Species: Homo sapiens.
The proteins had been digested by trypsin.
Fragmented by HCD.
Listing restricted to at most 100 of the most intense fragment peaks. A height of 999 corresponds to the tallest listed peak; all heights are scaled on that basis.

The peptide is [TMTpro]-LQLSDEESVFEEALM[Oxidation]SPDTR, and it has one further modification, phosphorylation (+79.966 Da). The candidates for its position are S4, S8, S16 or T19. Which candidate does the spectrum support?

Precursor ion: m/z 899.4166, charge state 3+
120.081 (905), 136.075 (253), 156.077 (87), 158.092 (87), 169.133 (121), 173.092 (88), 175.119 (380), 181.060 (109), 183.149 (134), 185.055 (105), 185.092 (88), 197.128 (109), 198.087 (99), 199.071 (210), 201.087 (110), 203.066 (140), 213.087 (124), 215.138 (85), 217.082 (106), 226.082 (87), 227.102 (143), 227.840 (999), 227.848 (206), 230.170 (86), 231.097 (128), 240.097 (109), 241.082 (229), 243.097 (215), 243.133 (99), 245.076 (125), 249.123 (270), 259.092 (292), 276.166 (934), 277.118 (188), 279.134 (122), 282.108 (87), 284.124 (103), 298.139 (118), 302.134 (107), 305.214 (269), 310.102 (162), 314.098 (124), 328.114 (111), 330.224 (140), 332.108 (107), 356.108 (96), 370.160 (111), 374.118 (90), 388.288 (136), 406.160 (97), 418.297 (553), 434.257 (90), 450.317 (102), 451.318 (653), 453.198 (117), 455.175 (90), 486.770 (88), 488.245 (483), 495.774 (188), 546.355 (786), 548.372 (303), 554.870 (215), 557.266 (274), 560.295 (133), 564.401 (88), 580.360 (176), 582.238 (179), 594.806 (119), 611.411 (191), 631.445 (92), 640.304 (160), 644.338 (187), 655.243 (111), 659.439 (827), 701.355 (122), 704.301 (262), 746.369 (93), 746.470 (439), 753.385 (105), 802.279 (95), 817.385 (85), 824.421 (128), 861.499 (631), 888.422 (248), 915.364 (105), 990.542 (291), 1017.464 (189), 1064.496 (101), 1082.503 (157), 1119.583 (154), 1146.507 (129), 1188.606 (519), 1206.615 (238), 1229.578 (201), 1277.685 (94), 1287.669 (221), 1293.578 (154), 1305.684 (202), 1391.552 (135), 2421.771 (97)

Fits S16, not T19: y2 at 276.166 and y4 at 488.245. S16 accounts for b8 at 1206.615, b9 at 1305.684 and y11 at 1391.552, which S8 cannot do. b4 at 746.470, b5 at 861.499 and b6 at 990.542: consistent with S16, not with S4. The peptide is [TMTpro]-LQLSDEESVFEEALM[Oxidation]S[Phospho]PDTR, with the modification on S16.

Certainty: very strong, 99%
Assigned peaks:
120.08 → imm. F
158.09 → y1-NH3
173.09 → int. EA-CO
175.12 → y1
185.06 → int. SD-H2O
185.09 → int. PD-CO
199.07 → int. ES-H2O
201.09 → int. EA
203.07 → int. SD
213.09 → int. PD
217.08 → int. ES
231.10 → int. EE-CO
241.08 → int. EE-H2O
245.08 → int. DE
249.12 → int. FE-CO
259.09 → int. EE
276.17 → y2
277.12 → int. FE
279.13 → y5-H3PO4++
305.21 → cleaved tag
314.10 → int. SDE-H2O
332.11 → int. SDE
356.11 → int. DEE-H2O
374.12 → int. DEE
406.16 → int. FEE
418.30 → b1
488.25 → y4
546.36 → b2
557.27 → y5-H3PO4
631.45 → a3
655.24 → y5
659.44 → b3
704.30 → y6-H3PO4
746.47 → b4
802.28 → y6
817.39 → y7-H3PO4
861.50 → b5
888.42 → y8-H3PO4
915.36 → y7
990.54 → b6
1017.46 → y9-H3PO4
1119.58 → b7
1146.51 → y10-H3PO4
1188.61 → b8-H2O
1206.62 → b8
1277.69 → a9
1287.67 → b9-H2O
1293.58 → y11-H3PO4
1305.68 → b9
1391.55 → y11